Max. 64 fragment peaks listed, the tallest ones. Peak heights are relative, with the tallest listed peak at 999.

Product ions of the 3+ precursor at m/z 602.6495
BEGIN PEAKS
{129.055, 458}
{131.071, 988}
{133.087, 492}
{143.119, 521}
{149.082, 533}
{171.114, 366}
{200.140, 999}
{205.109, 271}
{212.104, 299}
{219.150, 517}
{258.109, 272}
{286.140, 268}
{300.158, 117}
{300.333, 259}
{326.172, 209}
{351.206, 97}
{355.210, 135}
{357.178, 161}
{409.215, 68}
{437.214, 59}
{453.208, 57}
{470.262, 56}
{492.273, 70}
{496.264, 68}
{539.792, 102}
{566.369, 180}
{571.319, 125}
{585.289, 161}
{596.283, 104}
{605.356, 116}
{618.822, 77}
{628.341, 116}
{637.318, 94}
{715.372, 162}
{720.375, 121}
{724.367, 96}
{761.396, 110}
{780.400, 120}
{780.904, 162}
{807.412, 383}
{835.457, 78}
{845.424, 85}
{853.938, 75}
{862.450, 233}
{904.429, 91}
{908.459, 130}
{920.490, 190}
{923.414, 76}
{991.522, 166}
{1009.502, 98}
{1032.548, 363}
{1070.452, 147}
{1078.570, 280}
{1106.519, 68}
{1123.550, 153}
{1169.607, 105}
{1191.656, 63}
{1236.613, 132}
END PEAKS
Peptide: VFAFATHGLFSGPAIDR [0.99]
Modifications: none
Molecular formula: C85H124N22O22
Mass error: +0.3 ppm
Backbone bonds with an ion: 7 of 16
From protein: ribose-phosphate diphosphokinase (PF3D7_1325100, Q8IE67)
Protein positions: 364-380
Measured neutral mass: 1804.927 Da
Fragment assignments: y5 (571.319), y6 (628.341), y7 (715.372), y10 (1032.548), y11 (1169.607), y15++ (780.400), y16++ (853.938), b16-H2O++ (807.412), a2 (219.150), y15++ 13C (780.904)

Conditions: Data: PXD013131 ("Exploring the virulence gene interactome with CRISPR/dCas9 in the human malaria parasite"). The sample material stems from Plasmodium falciparum 3D7. Recorded for this sample: strain: 3D7. enzyme=trypsin. Instrument = Q Exactive HF-X; fragmentation = HCD.